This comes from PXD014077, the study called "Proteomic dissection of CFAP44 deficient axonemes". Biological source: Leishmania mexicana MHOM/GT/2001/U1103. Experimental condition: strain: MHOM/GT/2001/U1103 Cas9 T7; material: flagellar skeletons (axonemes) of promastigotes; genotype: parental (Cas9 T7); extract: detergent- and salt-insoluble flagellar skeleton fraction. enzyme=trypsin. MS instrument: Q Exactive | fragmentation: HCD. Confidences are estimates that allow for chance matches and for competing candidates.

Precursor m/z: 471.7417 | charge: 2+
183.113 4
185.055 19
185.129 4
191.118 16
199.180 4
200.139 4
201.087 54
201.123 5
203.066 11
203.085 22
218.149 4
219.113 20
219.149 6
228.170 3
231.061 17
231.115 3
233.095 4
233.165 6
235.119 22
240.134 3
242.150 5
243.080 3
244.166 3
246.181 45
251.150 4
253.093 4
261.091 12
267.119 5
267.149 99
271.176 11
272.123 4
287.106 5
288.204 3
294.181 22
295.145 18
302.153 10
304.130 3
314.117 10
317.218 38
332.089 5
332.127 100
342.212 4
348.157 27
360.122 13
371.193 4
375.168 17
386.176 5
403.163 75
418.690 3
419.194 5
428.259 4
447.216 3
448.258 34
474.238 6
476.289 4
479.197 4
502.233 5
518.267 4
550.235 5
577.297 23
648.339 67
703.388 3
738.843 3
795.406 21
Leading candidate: FFAEMAVK
Match confidence: 99%
Modified residues: none | Formula: C45H67N9O11S | Monoisotopic mass: 941.4681 Da | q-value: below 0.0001 | From protein: T-complex protein 1 subunit eta (LMXM_34_3860, E9B6R4) | Taxon: Leishmania mexicana | Neutral mass: 941.469 Da | Residues the ladder does not order: V7-K8
Assignments: y2-H2O at 228.170; y2 at 246.181; a2 at 267.149; b2 at 295.145; int MAV at 302.153; int AEM-H2O at 314.117; y3 at 317.218; int AEM at 332.127; int FAE at 348.157; int AEMA at 403.163; y4 at 448.258; int FAEM at 479.197; y5 at 577.297; y6 at 648.339; y7 at 795.406